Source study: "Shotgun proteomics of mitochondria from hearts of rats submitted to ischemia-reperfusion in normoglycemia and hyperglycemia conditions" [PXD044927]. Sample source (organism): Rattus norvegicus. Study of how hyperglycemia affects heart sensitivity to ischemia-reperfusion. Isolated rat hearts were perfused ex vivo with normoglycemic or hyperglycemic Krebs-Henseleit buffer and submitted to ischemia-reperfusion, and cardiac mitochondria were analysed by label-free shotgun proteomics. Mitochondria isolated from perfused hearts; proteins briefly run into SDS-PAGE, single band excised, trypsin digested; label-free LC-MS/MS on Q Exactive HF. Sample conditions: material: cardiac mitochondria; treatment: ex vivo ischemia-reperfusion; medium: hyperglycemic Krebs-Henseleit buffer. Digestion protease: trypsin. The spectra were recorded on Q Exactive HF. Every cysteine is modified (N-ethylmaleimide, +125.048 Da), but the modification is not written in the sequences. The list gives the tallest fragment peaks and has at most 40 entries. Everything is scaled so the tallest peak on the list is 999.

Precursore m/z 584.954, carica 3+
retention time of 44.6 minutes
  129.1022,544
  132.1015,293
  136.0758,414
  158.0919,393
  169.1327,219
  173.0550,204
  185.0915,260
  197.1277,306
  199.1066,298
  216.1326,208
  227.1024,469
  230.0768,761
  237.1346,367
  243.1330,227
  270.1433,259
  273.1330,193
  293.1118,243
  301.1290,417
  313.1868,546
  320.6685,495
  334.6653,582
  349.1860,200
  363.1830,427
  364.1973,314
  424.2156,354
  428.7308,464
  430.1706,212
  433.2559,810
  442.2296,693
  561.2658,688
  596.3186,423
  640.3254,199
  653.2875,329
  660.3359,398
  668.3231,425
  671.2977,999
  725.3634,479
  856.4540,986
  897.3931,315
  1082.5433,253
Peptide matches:
#1 GGDPSKEPEPVVHYEI [very likely, 90%]
Modified residues: none; Theoretical neutral mass: 1751.8366 Da; Observed mass: 1751.840 Da; Order taken from the database: G1-D3, P4-E7, P8-E9, P10-V11, H13-E15
Peak annotations:
671.30 → b7
856.45 → y7
433.26 → int. PVVH
230.08 → b3
442.23 → int. PSKE
561.27 → y4
313.19 → int. PSK
725.36 → int. PVVHYE
428.73 → y7++
668.32 → int. PSKEPE
596.32 → int. PVVHY
136.08 → imm. Y
660.34 → y5
653.29 → b7-H2O
897.39 → b9
132.10 → y1
1082.54 → y9
243.13 → y2-H2O
430.17 → int. HYE